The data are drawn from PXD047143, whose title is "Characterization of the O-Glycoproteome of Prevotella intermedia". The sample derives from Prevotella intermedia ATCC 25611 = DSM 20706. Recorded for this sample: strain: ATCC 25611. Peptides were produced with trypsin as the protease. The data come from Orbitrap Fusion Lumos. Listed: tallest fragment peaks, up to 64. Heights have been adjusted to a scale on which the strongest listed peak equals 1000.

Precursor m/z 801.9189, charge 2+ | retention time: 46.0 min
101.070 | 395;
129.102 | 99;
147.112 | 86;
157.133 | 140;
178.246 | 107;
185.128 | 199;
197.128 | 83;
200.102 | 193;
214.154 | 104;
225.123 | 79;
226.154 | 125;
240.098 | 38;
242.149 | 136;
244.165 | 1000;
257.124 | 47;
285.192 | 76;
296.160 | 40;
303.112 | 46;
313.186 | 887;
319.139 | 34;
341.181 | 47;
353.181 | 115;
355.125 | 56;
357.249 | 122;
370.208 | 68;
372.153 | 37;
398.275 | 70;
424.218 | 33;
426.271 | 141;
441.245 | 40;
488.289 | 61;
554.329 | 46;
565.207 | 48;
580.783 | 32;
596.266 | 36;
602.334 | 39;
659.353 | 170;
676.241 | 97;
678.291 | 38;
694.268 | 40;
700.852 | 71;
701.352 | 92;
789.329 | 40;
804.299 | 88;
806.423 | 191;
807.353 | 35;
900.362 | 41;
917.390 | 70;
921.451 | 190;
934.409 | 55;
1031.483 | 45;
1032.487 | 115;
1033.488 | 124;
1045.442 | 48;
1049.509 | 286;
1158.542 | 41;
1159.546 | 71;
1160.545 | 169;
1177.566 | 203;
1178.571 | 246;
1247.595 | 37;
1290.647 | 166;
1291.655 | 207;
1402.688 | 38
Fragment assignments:
- 147.11: y1 +K
- 244.17: y2 +P
- 357.25: y3 +L
- 488.29: y4 +M
- 602.33: y5 +N
- 659.35: y6 +G
- 806.42: y7 +F
- 921.45: y8 +D
- 1049.51: y9 +Q
- 1177.57: y10 +Q
- 1290.65: y11 +L
- 185.13: b2 +LA
- 313.19: b3 +Q
- 426.27: b4 +L
- 554.33: b5 +Q
- 129.10: y1-H2O
- 226.15: y2-H2O
- 1032.49: y9-NH3
- 1159.55: y10-H2O
- 1160.55: y10-NH3
- 700.85: y12-H2O^2
- 296.16: b3-NH3
- 157.13: a2
- 285.19: a3
- 398.28: a4
- 200.10: internal AQ
- 214.15: internal QL-CO
- 242.15: internal QL
- 257.12: internal QQ
- 303.11: internal GNM
- 319.14: internal FGN
- 370.21: internal QLQ
- 372.15: internal QQD
- 441.25: internal AQLQ
- 101.07: Q immonium
- 701.35: y12-H2O^2 M+1
- 1033.49: y9-NH3 M+1
- 1178.57: y10 M+1
- 1291.66: y11 M+1
Possible identities:
- LAQLQQDFGNMLPK | 99%
Modifications: none
Calculated mass: 1601.8236 Da
Matched intensity: 82%
Bond coverage: 12 of 13